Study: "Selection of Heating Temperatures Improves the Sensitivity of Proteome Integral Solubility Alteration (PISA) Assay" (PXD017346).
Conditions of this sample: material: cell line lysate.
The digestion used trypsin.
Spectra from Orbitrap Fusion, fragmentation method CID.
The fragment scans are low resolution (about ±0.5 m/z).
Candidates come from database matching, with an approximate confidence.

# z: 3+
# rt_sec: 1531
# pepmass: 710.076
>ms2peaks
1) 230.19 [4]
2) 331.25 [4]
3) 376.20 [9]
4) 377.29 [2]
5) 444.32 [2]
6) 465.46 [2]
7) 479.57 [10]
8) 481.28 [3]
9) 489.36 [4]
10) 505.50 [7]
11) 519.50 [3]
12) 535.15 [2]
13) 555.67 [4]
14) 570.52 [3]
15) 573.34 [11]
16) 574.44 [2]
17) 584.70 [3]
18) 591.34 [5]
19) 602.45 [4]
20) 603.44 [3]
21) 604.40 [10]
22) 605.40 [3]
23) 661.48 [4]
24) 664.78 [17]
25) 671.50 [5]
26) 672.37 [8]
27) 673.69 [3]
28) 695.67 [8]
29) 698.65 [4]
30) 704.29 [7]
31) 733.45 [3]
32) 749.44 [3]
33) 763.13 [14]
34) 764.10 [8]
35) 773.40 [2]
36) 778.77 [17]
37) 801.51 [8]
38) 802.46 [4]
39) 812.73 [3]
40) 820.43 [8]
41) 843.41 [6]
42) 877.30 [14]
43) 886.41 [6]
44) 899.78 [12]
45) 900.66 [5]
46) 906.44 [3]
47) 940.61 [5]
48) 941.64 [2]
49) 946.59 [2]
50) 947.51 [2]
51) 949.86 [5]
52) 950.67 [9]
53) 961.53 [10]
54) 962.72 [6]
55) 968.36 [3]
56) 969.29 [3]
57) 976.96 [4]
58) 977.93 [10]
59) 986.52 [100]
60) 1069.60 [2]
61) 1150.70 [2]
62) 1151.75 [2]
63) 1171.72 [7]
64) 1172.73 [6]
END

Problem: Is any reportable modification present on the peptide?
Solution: Yes. Present: a TMT 6/10/11-plex tag on the N-terminus and a TMT 6/10/11-plex tag on K14.

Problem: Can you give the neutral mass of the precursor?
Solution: (m/z − 1.00728) × 3 = 2127.206 Da.

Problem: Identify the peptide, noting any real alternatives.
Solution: {"[TMT6plex]-TLEVERPLPMEVEK[TMT6plex]": "very high, 99%"}

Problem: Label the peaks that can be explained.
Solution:
m/z 331.25: b1
m/z 376.20: y1
m/z 377.29: y1 13C
m/z 444.32: b2
m/z 479.57: b6^2+
m/z 481.28: y6^2+
m/z 573.34: b3
m/z 574.44: b3 13C
m/z 604.40: y3
m/z 605.40: y3 13C
m/z 664.78: y9^2+
m/z 672.37: b4
m/z 698.65: b10^2+
m/z 733.45: y4
m/z 763.13: b11^2+
m/z 778.77: y11^2+
m/z 801.51: b5
m/z 802.46: b5 13C
m/z 877.30: b13^2+
m/z 899.78: y13^2+
m/z 940.61: b6-NH3
m/z 941.64: b6-NH3 13C
m/z 961.53: y6
m/z 962.72: y6 13C
m/z 1150.70: b8-NH3
m/z 1151.75: b8-NH3 13C
m/z 1171.72: y8
m/z 1172.73: y8 13C

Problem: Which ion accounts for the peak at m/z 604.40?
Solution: The peak at m/z 604.40 belongs to y3, i.e. the last 3 residues (VEK), charge 1+.

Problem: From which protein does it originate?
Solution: Hepatoma-derived growth factor (HDGF, P51858), residues 184 to 197.